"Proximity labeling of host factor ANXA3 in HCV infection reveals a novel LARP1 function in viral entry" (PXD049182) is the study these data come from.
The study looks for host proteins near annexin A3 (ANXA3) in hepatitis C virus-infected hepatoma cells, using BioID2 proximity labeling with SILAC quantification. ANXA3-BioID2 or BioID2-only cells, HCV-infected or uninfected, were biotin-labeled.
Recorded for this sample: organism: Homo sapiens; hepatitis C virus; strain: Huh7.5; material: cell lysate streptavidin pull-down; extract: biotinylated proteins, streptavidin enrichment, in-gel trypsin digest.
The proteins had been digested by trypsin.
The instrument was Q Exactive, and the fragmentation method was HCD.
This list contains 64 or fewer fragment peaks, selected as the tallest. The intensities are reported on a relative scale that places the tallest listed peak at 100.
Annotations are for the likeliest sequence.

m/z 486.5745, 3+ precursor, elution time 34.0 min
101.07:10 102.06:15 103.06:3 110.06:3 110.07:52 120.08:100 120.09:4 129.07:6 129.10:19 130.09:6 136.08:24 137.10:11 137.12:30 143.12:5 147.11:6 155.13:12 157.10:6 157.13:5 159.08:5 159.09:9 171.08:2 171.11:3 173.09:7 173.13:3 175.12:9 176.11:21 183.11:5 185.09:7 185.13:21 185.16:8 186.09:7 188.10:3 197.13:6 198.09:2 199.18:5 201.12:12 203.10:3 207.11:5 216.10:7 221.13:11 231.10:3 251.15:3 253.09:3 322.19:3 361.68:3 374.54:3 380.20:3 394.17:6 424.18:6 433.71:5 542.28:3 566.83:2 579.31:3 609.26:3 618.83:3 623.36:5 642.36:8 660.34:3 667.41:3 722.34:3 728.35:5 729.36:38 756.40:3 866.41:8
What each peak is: none made
Best candidate: unidentified
Measured neutral mass: 1456.702 Da